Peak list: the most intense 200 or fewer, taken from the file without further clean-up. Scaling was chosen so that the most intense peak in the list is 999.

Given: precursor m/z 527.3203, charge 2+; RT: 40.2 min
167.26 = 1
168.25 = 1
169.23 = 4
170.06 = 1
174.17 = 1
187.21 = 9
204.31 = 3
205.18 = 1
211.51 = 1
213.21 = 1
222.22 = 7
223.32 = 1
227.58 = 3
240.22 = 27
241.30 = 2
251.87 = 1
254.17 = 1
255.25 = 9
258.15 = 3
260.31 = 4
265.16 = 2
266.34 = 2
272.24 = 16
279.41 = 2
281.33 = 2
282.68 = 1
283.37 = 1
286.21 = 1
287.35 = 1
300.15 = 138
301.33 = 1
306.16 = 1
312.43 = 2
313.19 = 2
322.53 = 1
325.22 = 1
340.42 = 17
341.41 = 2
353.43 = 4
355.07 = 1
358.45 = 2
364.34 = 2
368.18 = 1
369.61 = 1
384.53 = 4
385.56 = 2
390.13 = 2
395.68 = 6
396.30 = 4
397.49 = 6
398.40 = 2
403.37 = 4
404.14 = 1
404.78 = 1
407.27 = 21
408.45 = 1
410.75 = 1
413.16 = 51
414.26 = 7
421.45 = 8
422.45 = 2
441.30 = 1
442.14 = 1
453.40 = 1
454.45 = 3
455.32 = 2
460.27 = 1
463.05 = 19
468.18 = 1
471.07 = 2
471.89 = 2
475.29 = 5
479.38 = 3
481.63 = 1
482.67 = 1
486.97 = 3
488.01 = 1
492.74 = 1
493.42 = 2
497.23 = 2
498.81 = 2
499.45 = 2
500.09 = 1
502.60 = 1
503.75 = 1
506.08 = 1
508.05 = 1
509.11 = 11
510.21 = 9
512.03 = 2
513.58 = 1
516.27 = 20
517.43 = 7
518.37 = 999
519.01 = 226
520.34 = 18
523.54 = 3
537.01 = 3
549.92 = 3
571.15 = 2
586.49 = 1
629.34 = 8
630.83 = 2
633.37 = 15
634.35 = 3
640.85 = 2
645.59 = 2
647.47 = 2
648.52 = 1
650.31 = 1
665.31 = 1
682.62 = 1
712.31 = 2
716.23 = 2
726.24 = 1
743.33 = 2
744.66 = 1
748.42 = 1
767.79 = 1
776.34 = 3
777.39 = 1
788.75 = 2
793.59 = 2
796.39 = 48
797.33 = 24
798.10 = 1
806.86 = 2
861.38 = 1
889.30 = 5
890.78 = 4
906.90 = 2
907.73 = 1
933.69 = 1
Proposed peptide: EKYIIFLK (confidence 0.98)
Mods: none; Monoisotopic mass: 1052.6270 Da; Precursor error: -0.9 ppm; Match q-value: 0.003; Observed mass: 1052.626 Da; Order taken from the database: E1-K2, Y3-I5, F6-K8
What each peak is: b2-H2O (240.22), y3 (407.27), y3 isotope (408.45), b4-H2O (516.27), b4-H2O isotope (517.43), parent-H2O++ (518.37), y6 (796.39), y6 isotope (797.33)

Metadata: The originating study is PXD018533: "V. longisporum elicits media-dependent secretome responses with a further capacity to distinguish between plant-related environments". Biological source: Verticillium longisporum. Recorded for this sample: strain: Vl43; material: culture supernatant (exoproteome); medium: simulated xylem medium; time: 4 days in test medium after 4 days pre-culture. Protease used: trypsin. Acquisition details: instrument LTQ Orbitrap Velos, fragmentation CID. The fragment scans are low resolution (about ±0.5 m/z).